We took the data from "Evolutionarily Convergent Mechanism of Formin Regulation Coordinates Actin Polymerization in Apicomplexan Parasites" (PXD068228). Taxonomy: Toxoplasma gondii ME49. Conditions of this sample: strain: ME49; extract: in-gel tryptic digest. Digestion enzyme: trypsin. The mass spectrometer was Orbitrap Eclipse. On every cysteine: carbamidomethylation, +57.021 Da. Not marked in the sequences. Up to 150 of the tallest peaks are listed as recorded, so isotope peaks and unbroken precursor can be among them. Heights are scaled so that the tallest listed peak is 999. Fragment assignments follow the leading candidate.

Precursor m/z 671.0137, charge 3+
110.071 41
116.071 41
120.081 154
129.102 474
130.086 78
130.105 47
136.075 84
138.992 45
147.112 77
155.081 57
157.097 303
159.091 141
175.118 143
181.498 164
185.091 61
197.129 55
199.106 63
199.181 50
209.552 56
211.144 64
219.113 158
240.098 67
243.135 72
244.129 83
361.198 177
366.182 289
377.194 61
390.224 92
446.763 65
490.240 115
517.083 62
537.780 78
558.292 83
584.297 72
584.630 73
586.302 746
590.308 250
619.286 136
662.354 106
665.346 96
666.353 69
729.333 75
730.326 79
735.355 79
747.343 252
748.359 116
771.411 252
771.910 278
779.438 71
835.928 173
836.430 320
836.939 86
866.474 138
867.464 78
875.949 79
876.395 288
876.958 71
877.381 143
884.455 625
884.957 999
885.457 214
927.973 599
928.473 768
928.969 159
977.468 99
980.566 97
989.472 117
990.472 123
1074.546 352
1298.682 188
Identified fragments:
175.118	y1+ +R
361.198	y2+ +W
490.240	y3+ +E
619.286	y4+ +E
747.343	y5+ +Q
876.395	y6+ +E
989.472	y7+ +L
1298.682	y10+ +PVL
771.411	y12++ +SR
835.928	y13++ +E
884.455	y14++ +P
927.973	y15++ +S
157.097	b2+ +GV
244.129	b3+ +S
729.333	y5-H2O+
730.326	y5-NH3+
875.949	y14-NH3++
129.102	a2+
665.346	parent-NH3+++
666.353	internal PESRPV
159.091	immonium W
130.105	a2+ M+1
771.910	y12++ M+1
836.430	y13++ M+1
836.939	y13++ M+2
884.957	y14++ M+1
885.457	y14++ M+2
928.473	y15++ M+1
928.969	y15++ M+2
990.472	y7+ M+1
Leading candidate: GVSPESRPVLLEQEEWR - almost certain, 99%
Precursor mass error: +1.1 ppm; Intensity explained: 62%; Backbone bonds with an ion: 12 of 16; Measured neutral mass: 2010.019 Da; Order not shown by the fragments: G1-V2, S6-R7, P8-L10